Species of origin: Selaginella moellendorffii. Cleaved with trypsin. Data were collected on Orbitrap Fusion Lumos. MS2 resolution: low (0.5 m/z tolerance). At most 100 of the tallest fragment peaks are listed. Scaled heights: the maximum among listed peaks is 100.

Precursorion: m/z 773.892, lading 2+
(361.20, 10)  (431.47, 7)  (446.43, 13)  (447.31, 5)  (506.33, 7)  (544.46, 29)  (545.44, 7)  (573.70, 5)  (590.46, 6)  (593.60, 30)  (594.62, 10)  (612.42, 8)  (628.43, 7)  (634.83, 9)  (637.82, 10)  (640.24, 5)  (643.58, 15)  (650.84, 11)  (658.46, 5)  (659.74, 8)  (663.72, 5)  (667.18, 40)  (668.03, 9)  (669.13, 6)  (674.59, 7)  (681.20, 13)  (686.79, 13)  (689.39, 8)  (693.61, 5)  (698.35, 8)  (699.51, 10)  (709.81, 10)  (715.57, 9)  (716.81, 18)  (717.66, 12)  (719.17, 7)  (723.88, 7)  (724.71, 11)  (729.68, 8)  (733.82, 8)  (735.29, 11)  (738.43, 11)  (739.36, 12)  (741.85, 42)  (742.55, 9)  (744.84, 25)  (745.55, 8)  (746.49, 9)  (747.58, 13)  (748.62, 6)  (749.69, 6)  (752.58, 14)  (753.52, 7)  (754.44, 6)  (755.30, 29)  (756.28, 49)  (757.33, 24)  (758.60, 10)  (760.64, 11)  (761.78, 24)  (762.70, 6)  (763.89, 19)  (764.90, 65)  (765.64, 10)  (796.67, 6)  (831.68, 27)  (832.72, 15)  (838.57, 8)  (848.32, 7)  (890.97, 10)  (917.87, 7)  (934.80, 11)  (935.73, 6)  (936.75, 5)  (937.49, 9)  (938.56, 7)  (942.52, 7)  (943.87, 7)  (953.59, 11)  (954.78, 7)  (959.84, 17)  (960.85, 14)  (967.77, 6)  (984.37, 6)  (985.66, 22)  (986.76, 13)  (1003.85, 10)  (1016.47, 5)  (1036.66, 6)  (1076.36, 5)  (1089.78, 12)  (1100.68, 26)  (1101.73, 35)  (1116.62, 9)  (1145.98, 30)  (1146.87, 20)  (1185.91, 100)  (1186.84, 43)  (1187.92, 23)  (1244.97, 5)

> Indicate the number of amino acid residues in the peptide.
Length: 12 residues.

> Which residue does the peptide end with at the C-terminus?
Arginine (R).

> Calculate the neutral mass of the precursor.
It comes to 1545.769 Da, via (m/z − 1.00728) × 2.

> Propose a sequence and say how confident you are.
1. WSQWQSTVLQQR (confident)

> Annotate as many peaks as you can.
p-H2O^2+: 764.90
y9: 1145.98
y4: 544.46
y7: 831.68
y6: 744.84
b8-H2O: 985.66
y9 isotope: 1146.87
y8: 959.84
y7 isotope: 832.72
y5: 643.58
b8-H2O isotope: 986.76
y11^2+: 681.20
b8: 1003.85
y10^2+: 637.82
b5-NH3: 699.51
b9: 1116.62
y3: 431.47
y4 isotope: 545.44
b10: 1244.97
y9^2+: 573.70

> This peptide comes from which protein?
SIT4 phosphatase-associated family protein (SELMODRAFT_269871, D8T8I5), residues 472 to 483 (other genes whose proteins hold it: 1).

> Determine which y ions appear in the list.
y3, y4, y5, y6, y7, y8, y9, y10 and y11.

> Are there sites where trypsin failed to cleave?
No, none.

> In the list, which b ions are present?
b8, b9 and b10.